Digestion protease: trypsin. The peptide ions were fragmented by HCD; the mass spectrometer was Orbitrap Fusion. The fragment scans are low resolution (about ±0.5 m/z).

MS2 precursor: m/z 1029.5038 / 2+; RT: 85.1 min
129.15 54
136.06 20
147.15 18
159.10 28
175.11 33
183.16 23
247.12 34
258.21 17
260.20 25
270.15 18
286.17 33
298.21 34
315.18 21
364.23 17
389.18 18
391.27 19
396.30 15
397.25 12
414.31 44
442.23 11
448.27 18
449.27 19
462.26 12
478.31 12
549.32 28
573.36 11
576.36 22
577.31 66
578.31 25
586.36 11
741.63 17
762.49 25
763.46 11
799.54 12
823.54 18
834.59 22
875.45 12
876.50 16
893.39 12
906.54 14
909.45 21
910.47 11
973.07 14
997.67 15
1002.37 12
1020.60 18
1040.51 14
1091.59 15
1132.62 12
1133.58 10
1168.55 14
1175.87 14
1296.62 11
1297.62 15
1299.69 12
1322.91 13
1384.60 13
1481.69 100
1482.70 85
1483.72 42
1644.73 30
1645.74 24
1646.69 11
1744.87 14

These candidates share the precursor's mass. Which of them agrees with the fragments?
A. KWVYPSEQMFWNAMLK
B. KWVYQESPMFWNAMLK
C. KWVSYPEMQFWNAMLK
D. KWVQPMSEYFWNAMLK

Choice A, KWVYPSEQMFWNAMLK. Count of matched b and y ions: 19 for A, 17 for B, 16 for C and 14 for D.

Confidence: confident, 99%
Fragment matches: y1 (147.15), y2 (260.20), y3 (391.27), y4 (462.26), y5 (576.36), y6 (762.49), y7 (909.45), y8 (1040.51), y9 (1168.55), y10 (1297.62), y11 (1384.60), y12 (1481.69), y13 (1644.73), b2 (315.18), b3 (414.31), b4 (577.31), b10 (1296.62), b13 2+ (834.59), y1-H2O (129.15), b2-NH3 (298.21), b3-H2O (396.30), a4 (549.32), parent-H2O 2+ (1020.60), Y immonium (136.06), W immonium (159.10), b4 iso1 (578.31), y6 iso1 (763.46), y7 iso1 (910.47), y13 iso1 (1645.74)